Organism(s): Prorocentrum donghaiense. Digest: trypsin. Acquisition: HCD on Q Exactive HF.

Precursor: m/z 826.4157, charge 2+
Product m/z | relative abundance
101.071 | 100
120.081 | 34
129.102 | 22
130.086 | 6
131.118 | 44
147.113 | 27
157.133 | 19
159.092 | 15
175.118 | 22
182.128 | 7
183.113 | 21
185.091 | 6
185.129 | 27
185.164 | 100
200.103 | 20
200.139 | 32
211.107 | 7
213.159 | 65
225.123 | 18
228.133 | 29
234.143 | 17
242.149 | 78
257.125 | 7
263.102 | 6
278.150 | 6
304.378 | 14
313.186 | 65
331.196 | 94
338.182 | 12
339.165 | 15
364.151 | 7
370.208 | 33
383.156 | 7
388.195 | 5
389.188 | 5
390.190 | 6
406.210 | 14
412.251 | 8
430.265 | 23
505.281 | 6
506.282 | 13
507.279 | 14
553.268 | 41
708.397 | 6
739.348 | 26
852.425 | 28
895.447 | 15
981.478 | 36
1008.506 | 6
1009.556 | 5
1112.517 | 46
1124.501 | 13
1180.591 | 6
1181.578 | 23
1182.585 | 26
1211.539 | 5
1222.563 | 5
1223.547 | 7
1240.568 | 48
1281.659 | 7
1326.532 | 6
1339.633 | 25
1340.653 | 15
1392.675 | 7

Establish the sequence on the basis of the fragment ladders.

For the precursor at m/z 826.4157 in charge state 2+, the neutral mass is 1650.817 Da.

y-ion series, C-terminus onward, starting at 19.018 (water plus a proton):
y1 175.118: +156.100 = R
y2 338.182: +163.064 = Y
y4 553.268: +215.086 = a gap that fits N + T, or Q + S (order open)
y5 739.348: +186.080 = W
y6 852.425: +113.077 = L/I
y7 981.478: +129.053 = E
y8 1112.517: +131.039 = M
y9 1240.568: +128.051 = Q
y10 1339.633: +99.065 = V
Intact peptide (MH+) less the final y ion: 312.19 = perhaps R + R

b-ion ladder, read starting at the N-terminus, from a single proton (1.007):
b2 185.129: +184.122 = a gap that fits A + L/I (order open)
b3 313.186: +128.057 = Q
b4 412.251: +99.065 = V

That gives <gap 184.122>QVQMELW<gap 215.086>YR; these steps do not settle the rest. Read L as L or I.

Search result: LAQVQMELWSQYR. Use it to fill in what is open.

Gap 184.122 -> LA (184.121)
Gap 215.086 -> SQ (215.091)
The peptide's calculated mass is 1650.819 Da.

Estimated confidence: very high, 99%
Explained peaks: 175.118 = y1, 338.182 = y2, 553.268 = y4, 739.348 = y5, 852.425 = y6, 981.478 = y7, 1112.517 = y8, 1240.568 = y9, 1339.633 = y10, 185.129 = b2, 313.186 = b3, 412.251 = b4, 1222.563 = y9-H2O, 1223.547 = y9-NH3, 157.133 = a2, 101.071 = imm. Q, 159.092 = imm. W